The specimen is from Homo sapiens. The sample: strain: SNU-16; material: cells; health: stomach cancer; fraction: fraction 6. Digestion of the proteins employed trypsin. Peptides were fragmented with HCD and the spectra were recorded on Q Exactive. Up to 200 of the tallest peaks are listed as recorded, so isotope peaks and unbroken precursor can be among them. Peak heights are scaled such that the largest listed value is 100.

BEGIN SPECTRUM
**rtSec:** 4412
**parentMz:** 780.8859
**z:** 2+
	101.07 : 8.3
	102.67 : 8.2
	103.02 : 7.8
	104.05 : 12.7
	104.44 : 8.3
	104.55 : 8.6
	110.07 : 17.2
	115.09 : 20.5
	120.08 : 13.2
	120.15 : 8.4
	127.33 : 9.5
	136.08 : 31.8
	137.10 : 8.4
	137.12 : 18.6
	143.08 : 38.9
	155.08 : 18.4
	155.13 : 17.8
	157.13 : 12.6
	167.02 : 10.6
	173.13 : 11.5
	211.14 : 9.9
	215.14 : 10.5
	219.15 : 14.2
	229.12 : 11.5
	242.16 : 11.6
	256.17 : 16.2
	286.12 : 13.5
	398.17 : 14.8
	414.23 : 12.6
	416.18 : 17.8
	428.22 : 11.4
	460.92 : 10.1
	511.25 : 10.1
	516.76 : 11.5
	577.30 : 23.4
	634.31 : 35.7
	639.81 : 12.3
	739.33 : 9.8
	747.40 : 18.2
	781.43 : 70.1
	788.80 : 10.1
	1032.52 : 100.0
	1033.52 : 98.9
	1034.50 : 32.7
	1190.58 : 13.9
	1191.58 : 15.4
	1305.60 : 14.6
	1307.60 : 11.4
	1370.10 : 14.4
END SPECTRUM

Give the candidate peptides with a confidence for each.
AALDGTPGMIGYGMAK(+8), probability 99%

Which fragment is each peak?
mz,ion
155.13,y1
414.23,y4
577.30,y5
634.31,y6
747.40,y7
1032.52,y10
516.76,y10^2
1190.58,y12
1305.60,y13
143.08,b2
256.17,b3
428.22,b5
137.12,y1-H2O
511.25,b6-H2O
115.09,a2
155.08,internal PG
229.12,internal LD
104.05,Imm-M
136.08,Imm-Y
1033.52,y10 isotope
1191.58,y12 isotope

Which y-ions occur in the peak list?
y1, y4, y5, y6, y7, y10, y12 and y13.

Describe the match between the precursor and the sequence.
+0.3 ppm, based on a calculated m/z of 780.8856.